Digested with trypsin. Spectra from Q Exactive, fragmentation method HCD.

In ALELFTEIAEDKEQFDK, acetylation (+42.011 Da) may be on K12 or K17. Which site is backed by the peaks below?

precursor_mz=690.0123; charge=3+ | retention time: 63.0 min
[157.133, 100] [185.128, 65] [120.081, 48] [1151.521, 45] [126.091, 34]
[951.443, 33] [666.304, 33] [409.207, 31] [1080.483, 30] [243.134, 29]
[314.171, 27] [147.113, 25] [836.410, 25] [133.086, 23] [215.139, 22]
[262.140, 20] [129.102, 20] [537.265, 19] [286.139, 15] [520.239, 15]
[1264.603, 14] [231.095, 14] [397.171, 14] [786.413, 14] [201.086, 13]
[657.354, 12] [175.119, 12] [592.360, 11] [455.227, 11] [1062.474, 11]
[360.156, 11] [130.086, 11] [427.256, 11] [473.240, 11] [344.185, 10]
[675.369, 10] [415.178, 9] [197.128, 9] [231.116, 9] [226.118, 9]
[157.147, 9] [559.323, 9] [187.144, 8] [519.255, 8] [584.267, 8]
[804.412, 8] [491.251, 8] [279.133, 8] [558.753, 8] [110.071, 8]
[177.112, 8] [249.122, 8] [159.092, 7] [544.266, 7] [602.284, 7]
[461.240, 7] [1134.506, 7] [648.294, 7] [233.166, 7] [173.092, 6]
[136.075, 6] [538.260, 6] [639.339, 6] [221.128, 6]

Compatible with y1+ at 147.113, y3+ at 409.207 and y5+ at 666.304: K12. Not compatible: K17. The modification sits at K12, so the peptide is ALELFTEIAEDK[+42.0106]EQFDK.

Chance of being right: 90%
Explained peaks: [(147.113, "y1+"), (262.140, "y2+"), (409.207, "y3+"), (537.265, "y4+"), (666.304, "y5+"), (836.410, "y6+"), (951.443, "y7+"), (1080.483, "y8+"), (1151.521, "y9+"), (1264.603, "y10+"), (185.128, "b2+"), (314.171, "b3+"), (427.256, "b4+"), (675.369, "b6+"), (804.412, "b7+"), (129.102, "y1-H2O+"), (130.086, "y1-NH3+"), (519.255, "y4-H2O+"), (520.239, "y4-NH3+"), (648.294, "y5-H2O+"), (1062.474, "y8-H2O+"), (657.354, "b6-H2O+"), (157.133, "a2+"), (173.092, "int AE-CO"), (201.086, "int AE"), (215.139, "int LE-CO"), (221.128, "int FT-CO"), (231.095, "int TE"), (243.134, "int LE"), (249.122, "int FT"), (286.139, "int DK[+42.0106]"), (491.251, "int ELFT"), (120.081, "Imm-F"), (126.091, "Imm-K(ac)-NH3")]